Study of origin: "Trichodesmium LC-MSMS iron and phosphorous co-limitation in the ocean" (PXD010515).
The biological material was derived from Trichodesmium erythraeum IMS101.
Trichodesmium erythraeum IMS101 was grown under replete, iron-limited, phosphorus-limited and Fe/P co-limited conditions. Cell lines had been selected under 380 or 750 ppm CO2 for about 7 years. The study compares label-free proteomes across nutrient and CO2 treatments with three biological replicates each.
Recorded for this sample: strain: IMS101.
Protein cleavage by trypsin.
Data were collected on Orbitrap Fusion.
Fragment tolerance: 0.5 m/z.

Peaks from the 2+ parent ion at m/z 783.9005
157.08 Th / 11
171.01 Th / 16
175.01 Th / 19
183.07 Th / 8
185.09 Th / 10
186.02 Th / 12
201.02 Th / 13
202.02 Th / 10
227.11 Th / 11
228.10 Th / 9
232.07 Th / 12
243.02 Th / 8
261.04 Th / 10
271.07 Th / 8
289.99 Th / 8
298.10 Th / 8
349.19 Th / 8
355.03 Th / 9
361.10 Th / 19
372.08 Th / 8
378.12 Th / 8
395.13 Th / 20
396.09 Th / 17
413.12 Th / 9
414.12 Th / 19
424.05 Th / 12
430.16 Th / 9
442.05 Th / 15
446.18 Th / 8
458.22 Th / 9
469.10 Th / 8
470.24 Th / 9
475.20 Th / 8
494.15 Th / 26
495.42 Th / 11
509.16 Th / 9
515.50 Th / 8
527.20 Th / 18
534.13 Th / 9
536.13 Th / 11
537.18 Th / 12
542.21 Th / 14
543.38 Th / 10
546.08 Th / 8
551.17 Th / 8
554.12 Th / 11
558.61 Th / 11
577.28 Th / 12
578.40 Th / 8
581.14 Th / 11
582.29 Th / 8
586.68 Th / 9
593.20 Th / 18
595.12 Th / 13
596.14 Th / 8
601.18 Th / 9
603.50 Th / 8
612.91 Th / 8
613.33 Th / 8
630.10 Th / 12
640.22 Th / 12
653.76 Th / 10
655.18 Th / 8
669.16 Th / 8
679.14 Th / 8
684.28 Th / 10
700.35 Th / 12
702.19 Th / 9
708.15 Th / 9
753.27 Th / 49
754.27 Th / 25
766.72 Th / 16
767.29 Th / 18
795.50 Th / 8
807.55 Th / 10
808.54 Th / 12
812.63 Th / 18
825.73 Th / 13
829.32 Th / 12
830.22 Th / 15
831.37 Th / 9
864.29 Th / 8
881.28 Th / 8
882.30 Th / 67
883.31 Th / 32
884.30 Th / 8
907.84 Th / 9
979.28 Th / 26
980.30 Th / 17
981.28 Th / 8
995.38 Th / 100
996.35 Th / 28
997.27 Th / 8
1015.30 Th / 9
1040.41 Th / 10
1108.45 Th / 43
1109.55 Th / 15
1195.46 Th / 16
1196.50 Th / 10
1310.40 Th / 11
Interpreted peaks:
175.01,y1
232.07,y2
395.13,y3
494.15,y4
593.20,y5
753.27,y6
882.30,y7
995.38,y8
1108.45,y9
1195.46,y10
655.18,y11²⁺
171.01,b2
372.08,b4
378.12,y3-NH3
864.29,y7-H2O
355.03,b4-NH3
442.05,b5-NH3
554.12,b6-H2O
754.27,y6 M+1
883.31,y7 M+1
996.35,y8 M+1
1109.55,y9 M+1
1196.50,y10 M+1
Matches:
  LGSNSLLEC[+57.0215]VVYGR (confidence 0.99)
PTMs: carbamidomethylation on C9 | Elemental formula: C67H111N19O22S | Precursor error: -0.5 ppm | Share of listed intensity explained: 40% | Bonds covered: 12 of 13 | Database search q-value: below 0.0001 | Observed mass: 1565.786 Da | Order not fixed by the main ion series: L1-G2